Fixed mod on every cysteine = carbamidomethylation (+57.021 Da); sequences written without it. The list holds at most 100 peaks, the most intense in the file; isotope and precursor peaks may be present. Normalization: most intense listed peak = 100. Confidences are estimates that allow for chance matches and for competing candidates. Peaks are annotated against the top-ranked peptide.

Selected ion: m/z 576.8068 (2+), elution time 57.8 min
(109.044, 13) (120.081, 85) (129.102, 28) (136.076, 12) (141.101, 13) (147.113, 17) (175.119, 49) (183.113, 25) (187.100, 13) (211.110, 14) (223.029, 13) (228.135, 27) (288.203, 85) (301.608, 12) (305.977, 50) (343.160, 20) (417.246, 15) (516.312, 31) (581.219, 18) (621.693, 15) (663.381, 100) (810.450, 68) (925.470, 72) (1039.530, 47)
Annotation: 175.119 = y1, 288.203 = y2, 417.246 = y3, 516.312 = y4, 663.381 = y5, 810.450 = y6, 925.470 = y7, 1039.530 = y8, 228.135 = b2, 343.160 = b3, 211.110 = b2-17, 120.081 = immonium F
Proposed sequence: LNDFFVEIR, probability 0.99
Mods: none
Calculated monoisotopic mass: 1151.5975 Da
Mass error: +1.3 ppm
Backbone bonds with an ion: 8 of 8
Protein match: UDP-glucuronosyltransferase 2A3 (UGT2A3, Q6UWM9)
Order not fixed by the main ion series: none

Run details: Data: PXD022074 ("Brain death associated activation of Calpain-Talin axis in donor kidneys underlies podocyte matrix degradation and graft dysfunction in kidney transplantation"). The sample is from Homo sapiens. Experimental condition: run type: fraction series; material: kidney cortex biopsy, pooled; fraction: gel slice 12. Digestion enzyme: trypsin. Measured on Q Exactive HF.